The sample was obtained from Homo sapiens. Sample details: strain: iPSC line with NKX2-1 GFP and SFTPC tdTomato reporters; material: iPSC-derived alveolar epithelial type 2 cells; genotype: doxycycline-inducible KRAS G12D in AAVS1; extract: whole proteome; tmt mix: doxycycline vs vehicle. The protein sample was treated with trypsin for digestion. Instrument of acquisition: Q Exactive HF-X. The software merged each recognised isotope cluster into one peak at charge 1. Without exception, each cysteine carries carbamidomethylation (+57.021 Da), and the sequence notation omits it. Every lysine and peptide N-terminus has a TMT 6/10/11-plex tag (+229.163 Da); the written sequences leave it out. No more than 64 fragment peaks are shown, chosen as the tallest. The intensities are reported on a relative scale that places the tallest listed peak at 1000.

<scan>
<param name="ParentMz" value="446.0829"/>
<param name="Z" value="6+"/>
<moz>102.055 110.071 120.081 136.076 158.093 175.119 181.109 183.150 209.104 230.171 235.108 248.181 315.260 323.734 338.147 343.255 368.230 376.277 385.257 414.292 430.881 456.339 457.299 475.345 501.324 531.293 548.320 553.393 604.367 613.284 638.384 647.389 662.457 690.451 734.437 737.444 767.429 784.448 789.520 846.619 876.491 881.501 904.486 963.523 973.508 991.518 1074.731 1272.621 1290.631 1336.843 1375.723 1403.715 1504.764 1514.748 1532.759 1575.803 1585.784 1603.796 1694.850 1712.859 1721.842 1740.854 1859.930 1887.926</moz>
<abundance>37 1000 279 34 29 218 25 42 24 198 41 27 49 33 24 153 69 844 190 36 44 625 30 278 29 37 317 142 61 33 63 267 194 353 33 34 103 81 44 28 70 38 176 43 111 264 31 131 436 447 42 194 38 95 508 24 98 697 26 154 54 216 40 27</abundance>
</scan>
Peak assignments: 376.28 [y1 +K], 475.35 [y2 +V], 414.29 [b2 +AI], 501.32 [b3 +S], 638.38 [b4 +H], 767.43 [b5 +E], 904.49 [b6 +H], 991.52 [b7 +S], 1290.63 [b10 +PSD], 430.88 [b10³⁺], 1403.72 [b11 +L], 1532.76 [b12 +E], 1603.80 [b13 +A], 1740.85 [b14 +H], 1887.93 [b15 +F], 973.51 [b7-H2O], 1272.62 [b10-H2O], 1514.75 [b12-H2O], 1585.78 [b13-H2O], 876.49 [a6], 963.52 [a7], 1375.72 [a11], 1504.76 [a12], 1575.80 [a13], 1712.86 [a14], 1859.93 [a15], 181.11 [AH-CO internal], 209.10 [AH internal], 338.15 [EAH internal], 613.28 [PSDLEA internal], 102.06 [immonium E], 110.07 [immonium H], 120.08 [immonium F], 230.17 [cleaved tag]
Proposed peptide: AISHEHSPSDLEAHFVPLVK
Confidence in the match: almost certain
PTMs: only the fixed ones
Elemental formula: C116[13C]8H193N29[15N]2O34
Calculated mass: 2670.4535 Da
Share of listed intensity explained: 63%
Backbone bonds with an ion: 14 of 19
Protein: Serine/threonine-protein phosphatase 2A 65 kDa regulatory subunit A alpha isoform (PPP2R1A, P30153)
Measured neutral mass: 2670.454 Da
Order taken from the database: A1-I2, P8-D10, V16-L18